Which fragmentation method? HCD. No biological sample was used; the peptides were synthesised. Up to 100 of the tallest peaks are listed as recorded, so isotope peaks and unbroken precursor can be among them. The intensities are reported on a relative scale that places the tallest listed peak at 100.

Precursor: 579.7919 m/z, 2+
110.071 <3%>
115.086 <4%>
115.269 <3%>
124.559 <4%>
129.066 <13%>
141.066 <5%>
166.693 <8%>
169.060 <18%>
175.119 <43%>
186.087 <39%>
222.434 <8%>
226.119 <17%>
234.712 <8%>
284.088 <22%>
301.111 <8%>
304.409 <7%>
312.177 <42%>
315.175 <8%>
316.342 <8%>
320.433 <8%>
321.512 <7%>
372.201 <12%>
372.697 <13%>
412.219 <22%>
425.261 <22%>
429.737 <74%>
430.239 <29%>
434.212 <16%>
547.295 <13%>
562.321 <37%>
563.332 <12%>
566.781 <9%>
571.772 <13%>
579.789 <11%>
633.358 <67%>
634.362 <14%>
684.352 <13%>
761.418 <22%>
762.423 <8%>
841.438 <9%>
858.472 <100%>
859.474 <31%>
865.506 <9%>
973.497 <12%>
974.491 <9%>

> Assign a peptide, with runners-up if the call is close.
GQDPQAHIHR [99%]

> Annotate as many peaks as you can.
- 175.119: y1
- 312.177: y2
- 425.261: y3
- 562.321: y4
- 633.358: y5
- 761.418: y6
- 858.472: y7
- 429.737: y7(2+)
- 973.497: y8
- 186.087: b2
- 301.111: b3
- 372.697: y6-17(2+)
- 841.438: y7-17
- 169.060: b2-17
- 284.088: b3-17
- 579.789: parent(2+)
- 226.119: int. PQ
- 434.212: int. PQAH
- 547.295: int. PQAHI
- 110.071: Imm-H
- 430.239: y7(2+) isotope
- 634.362: y5 isotope
- 762.423: y6 isotope
- 859.474: y7 isotope

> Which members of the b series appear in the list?
b2 and b3.

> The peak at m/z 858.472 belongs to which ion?
Peak m/z 858.472 -> y7: the last 7 residues (PQAHIHR), charge 1+.

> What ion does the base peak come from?
The peak at m/z 858.472 belongs to y7, i.e. the last 7 residues (PQAHIHR), charge 1+.